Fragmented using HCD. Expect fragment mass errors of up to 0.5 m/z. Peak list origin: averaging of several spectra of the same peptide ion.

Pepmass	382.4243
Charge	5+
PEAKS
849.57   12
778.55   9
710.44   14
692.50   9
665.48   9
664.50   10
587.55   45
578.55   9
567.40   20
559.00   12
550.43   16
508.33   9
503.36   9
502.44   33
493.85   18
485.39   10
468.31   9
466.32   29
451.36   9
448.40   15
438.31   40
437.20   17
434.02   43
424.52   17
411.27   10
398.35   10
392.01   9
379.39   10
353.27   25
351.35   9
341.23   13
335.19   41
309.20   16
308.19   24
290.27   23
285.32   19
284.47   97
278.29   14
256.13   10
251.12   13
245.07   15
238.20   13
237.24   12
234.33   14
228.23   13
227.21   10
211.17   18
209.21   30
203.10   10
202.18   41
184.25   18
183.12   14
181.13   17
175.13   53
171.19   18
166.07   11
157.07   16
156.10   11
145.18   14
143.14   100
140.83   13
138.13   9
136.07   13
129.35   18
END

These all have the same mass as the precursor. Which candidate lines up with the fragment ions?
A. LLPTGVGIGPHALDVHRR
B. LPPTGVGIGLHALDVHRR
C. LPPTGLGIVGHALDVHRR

B, sequence LPPTGVGIGLHALDVHRR. For the b and y ions, the match counts are 18 for A, 22 for B and 20 for C.

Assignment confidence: secure, 99%
Peak annotations: 284.47 [y4++], 175.13 [y1], 587.55 [y10++], 434.02 [y7++], 438.31 [a5], 502.44 [y8++], 466.32 [b5], 308.19 [b3], 567.40 [y4], 211.17 [b2], 183.12 [a2], 559.00 [y9++], 849.57 [y16++ or y7-NH3], 468.31 [y3]